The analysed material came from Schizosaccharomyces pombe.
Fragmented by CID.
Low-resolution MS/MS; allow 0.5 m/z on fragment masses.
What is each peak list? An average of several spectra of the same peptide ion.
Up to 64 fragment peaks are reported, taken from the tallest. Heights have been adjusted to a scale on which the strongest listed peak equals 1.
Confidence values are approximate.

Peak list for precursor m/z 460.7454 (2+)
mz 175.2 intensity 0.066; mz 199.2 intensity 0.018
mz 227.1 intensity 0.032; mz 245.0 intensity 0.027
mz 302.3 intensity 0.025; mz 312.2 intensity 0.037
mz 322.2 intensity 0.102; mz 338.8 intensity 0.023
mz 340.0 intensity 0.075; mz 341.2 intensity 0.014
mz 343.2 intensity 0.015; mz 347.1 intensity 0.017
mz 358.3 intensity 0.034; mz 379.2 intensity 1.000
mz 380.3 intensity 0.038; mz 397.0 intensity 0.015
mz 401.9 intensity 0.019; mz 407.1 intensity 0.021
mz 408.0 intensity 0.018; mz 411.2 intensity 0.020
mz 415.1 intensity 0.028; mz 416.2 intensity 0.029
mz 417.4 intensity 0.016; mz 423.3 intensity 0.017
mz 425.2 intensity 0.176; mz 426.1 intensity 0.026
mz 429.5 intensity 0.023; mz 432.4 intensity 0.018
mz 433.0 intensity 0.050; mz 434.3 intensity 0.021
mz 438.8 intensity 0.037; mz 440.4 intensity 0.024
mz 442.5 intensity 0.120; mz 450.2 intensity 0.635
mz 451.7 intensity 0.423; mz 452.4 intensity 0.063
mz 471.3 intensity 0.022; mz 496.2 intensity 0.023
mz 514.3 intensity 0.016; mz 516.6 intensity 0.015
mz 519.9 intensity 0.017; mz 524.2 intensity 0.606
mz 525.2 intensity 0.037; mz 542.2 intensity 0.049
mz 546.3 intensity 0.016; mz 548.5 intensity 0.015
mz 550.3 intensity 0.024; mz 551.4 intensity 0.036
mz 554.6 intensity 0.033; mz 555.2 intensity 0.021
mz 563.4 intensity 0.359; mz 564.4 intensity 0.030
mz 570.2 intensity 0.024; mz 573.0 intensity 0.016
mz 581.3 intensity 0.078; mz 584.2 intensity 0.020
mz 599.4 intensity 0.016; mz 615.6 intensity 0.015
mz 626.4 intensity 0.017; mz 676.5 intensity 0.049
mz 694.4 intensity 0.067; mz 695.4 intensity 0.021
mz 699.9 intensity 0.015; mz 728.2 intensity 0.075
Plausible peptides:
  EDILAGFR, high, 99%
Formula: C41H65N11O13
Bonds covered: 6 of 7
Marked peaks: {"y1": 175.2, "y2": 322.2, "y3": 379.2, "y4": 450.2, "y5": 563.4, "y6": 676.5, "b3": 358.3, "b4": 471.3, "b2-18": 227.1, "b6-18": 581.3, "parent-18^2": 451.7, "y3+i": 380.3, "y5+i": 564.4}